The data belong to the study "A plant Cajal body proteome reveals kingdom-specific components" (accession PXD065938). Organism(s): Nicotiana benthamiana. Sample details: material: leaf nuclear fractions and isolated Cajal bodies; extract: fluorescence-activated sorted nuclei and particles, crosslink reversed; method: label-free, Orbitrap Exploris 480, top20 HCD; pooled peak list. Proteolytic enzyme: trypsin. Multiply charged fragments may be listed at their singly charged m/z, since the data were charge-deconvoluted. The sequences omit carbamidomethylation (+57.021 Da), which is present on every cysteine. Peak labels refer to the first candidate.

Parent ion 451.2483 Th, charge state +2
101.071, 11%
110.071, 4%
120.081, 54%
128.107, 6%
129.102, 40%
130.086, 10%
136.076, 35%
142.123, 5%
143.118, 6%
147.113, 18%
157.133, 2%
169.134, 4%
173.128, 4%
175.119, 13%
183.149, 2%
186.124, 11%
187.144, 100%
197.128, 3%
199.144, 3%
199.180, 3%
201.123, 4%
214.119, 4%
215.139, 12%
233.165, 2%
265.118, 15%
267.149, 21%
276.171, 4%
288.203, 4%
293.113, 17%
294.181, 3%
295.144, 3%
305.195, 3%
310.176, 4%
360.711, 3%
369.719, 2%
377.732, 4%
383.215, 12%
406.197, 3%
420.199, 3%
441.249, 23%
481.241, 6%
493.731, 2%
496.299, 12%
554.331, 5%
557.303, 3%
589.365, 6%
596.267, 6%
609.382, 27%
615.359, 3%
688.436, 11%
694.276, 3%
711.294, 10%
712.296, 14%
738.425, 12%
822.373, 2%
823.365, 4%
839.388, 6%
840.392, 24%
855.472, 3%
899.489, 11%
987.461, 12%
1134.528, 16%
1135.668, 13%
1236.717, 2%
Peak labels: 110.071 (Imm-H), 136.076 (Imm-Y), 175.119 (y1), 265.118 (a2), 293.113 (b2), 305.195 (y5^2), 360.711 (y6-H2O^2), 369.719 (y6^2), 383.215 (y3), 406.197 (b3), 496.299 (y4), 609.382 (y5), 738.425 (y6)
Best hit: YELIHAR (95%)
Modifications: none
Precursor mass error: +0.3 ppm
Matched intensity: 23%
Specificity: one end was not made by the enzyme